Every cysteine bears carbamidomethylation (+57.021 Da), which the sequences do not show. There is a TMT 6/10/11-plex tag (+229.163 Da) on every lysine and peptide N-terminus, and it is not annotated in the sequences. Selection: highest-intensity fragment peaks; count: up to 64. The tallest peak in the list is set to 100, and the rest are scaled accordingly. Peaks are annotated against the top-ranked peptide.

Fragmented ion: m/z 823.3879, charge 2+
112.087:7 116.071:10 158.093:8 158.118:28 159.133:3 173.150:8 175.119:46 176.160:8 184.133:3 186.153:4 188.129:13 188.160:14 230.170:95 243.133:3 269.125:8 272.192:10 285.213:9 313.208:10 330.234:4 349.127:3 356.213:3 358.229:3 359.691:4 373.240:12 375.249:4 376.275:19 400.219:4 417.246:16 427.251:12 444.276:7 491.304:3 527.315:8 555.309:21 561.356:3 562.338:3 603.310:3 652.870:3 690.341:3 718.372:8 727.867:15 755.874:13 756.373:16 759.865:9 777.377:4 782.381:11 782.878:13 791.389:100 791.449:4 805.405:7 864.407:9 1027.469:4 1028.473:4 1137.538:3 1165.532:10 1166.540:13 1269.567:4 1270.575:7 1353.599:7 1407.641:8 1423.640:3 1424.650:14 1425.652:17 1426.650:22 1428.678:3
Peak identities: y1 +R = 175.119 | y3 +LE = 417.246 | y5 +GE = 603.310 | y6 +S = 690.341 | y7 +S = 777.377 | y8 +S = 864.407 | y9 +Y = 1027.469 | y11 +NQ = 1269.567 | y1-NH3 = 158.093 | y3-NH3 = 400.219 | b2-CH4SO = 427.251 | b3-CH4SO = 555.309 | b4-CH4SO = 718.372 | b5-CH4SO = 805.405 | b9-CH4SO = 1165.532 | precursor-CH4SO++ = 791.389 | imm R-NH3 = 112.087 | tag ion = 230.170 | y9 isotope = 1028.473 | b9-CH4SO isotope = 1166.540
Best hit: M(ox)NQYSSSGELER
Estimated confidence: 99%
PTMs: oxidation on M1
Calculated mass: 1644.7616 Da
Precursor error: -0.2 ppm
Share of listed intensity explained: 50%
Residues the ladder does not order: N2-Q3, G8-E9, L10-E11

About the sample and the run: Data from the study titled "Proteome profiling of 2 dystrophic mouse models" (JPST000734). The material is from Mus musculus. Conditions of this sample: strain: C57BL/6 background; material: tibialis anterior muscle; health: mixed: healthy and Duchenne muscular dystrophy models; time: 16 weeks of age; multiplexed genotypes: wild type, mdx, mdx52 (3 mice each); fraction: IEF fraction 55. The proteins underwent trypsin digestion. Recorded with HCD fragmentation (instrument: Q Exactive).